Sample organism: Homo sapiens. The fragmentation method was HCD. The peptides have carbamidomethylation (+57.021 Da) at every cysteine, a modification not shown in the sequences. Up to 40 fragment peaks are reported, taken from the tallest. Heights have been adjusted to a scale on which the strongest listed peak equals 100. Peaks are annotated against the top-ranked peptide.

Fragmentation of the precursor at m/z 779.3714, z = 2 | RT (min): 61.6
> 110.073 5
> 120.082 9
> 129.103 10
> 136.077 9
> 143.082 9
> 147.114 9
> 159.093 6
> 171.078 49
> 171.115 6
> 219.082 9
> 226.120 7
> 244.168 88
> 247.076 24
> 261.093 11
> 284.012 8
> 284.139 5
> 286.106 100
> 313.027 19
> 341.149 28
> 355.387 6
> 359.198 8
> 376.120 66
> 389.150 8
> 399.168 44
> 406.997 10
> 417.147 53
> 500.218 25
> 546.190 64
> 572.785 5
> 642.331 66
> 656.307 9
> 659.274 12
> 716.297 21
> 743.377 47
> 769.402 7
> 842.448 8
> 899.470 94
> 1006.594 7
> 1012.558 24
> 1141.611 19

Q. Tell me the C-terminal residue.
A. The residue is lysine (K).

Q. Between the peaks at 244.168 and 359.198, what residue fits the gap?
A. For a gap of 115.030, the match is aspartate (D), with residue mass 115.027.

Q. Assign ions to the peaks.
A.
  147.114 y1
  244.168 y2
  359.198 y3
  642.331 y5
  743.377 y6
  842.448 y7
  899.470 y8
  1012.558 y9
  171.078 b1
  286.106 b2
  417.147 b3
  546.190 b4
  659.274 b5
  716.297 b6
  129.103 y1-H2O
  143.082 a1
  389.150 a3
  171.115 IG internal
  219.082 DM-CO internal
  247.076 DM internal
  261.093 ME internal
  376.120 DME internal
  399.168 PWD internal
  500.218 TPWD internal
  159.093 Imm-W

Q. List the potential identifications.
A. [+42.0106]-QDMEIGVTPWDPK [0.99]

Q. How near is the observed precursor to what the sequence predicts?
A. That is an error of +6.5 ppm, since the calculated m/z is 779.3663.

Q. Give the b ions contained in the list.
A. b1, b2, b3, b4, b5 and b6.

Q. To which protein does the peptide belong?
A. G protein-activated inward rectifier potassium channel 4 (KCNJ5, P48544), residues 11 to 23.

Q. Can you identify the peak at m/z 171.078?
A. The m/z 171.078 peak is b1, meaning the first residue (Q), charge 1+.